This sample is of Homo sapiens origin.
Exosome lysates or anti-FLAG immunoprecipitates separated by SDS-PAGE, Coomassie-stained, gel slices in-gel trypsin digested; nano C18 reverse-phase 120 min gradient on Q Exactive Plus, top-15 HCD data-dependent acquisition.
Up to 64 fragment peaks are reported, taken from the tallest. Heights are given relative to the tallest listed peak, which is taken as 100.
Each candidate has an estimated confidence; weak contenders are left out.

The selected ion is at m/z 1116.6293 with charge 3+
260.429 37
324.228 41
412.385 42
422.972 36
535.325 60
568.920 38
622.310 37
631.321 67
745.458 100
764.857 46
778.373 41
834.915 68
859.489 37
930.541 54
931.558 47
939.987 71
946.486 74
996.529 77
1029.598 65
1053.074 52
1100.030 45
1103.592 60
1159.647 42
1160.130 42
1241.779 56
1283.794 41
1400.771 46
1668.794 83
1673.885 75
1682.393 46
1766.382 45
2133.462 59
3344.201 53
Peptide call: not identified